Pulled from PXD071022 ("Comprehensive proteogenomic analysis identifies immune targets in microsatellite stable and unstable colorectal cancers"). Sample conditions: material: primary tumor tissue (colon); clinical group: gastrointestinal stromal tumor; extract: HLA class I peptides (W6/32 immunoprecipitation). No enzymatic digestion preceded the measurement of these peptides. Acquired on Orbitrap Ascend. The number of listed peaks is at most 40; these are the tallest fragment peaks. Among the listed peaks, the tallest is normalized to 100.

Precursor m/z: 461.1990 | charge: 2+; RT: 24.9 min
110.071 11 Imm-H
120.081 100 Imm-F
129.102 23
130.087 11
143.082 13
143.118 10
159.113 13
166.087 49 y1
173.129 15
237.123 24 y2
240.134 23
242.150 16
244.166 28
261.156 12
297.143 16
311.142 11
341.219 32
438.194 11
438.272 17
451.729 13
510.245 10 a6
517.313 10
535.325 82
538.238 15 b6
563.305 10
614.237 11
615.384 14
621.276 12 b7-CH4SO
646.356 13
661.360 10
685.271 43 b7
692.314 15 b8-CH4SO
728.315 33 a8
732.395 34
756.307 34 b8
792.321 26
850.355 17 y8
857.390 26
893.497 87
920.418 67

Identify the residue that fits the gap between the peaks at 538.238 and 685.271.
Between the peaks lies a gap of 147.033, matching methionine (M) with oxidation, for which the residue mass is 147.035.

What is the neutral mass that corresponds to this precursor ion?
920.383 Da, from (m/z − 1.00728) × 2.

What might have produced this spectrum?
- AGNSHAM[+15.9949]AF, 0.99

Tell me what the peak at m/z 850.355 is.
m/z 850.355 is identified as y8, representing the last 8 residues (GNSHAMAF), charge 1+.

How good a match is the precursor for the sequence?
Referenced to the computed m/z of 461.1978, the error is +2.6 ppm.

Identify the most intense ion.
Assignment for m/z 120.081: Imm-F, i.e. the immonium ion of phenylalanine.

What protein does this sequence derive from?
Protein sel-1 homolog 1 (SEL1L, Q9UBV2), residues 407 to 415.